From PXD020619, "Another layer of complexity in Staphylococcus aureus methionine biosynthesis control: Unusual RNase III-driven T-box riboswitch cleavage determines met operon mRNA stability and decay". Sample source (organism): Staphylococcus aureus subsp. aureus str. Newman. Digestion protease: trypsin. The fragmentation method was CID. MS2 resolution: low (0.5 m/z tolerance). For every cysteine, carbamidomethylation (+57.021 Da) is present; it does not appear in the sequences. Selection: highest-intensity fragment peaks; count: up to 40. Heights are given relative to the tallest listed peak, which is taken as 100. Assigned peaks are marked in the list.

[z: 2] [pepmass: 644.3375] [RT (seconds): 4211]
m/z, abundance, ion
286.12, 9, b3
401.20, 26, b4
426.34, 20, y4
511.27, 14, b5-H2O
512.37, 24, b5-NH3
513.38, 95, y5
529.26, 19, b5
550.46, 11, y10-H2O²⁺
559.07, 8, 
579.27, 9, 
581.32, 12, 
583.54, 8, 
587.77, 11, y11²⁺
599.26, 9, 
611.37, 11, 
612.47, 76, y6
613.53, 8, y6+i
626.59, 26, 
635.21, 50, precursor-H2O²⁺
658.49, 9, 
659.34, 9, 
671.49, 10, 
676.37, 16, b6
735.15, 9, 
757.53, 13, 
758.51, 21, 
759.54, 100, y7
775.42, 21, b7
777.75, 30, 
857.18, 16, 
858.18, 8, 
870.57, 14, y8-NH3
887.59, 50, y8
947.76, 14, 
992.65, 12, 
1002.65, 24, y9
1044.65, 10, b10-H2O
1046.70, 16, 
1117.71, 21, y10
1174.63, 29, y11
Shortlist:
* LGDDQFVSTVAK[+8.0142] (99%)
PTMs: a heavy SILAC label on K12
Molecular formula: C50[13C]6H90N12[15N]2O20
Precursor error: +0.5 ppm
Share of listed intensity explained: 72%